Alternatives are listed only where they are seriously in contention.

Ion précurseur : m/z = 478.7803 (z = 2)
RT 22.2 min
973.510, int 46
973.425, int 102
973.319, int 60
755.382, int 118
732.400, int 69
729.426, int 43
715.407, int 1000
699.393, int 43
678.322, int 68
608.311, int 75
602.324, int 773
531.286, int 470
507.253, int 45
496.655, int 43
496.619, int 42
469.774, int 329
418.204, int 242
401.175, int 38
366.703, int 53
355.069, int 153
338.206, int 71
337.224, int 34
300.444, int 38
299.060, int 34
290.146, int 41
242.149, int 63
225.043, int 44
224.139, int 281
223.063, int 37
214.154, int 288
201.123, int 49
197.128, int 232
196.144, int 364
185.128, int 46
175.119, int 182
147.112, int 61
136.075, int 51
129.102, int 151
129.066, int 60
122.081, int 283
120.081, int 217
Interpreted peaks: 175.119 y1 | 290.146 y2 | 418.204 y3 | 531.286 y4 | 602.324 y5 | 715.407 y6 | 242.149 b2 | 401.175 y3-NH3 | 224.139 b2-H2O | 337.224 b3-H2O | 338.206 b3-NH3 | 214.154 a2 | 469.774 prec-H2O^2 | 185.128 int. IA
Peptide: QIIALQDR, probability 0.99
Elemental formula: C41H73N13O13
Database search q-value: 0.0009
Neutral mass: 955.546 Da
Residues whose order the peaks leave open: Q1-I2

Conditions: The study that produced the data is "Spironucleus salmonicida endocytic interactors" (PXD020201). The sample was sourced from Spironucleus salmonicida. Conditions of this sample: extract: native anti-HA co-immunoprecipitation eluate. The sample was digested using trypsin. Measurements were performed with Orbitrap Fusion Lumos as the instrument.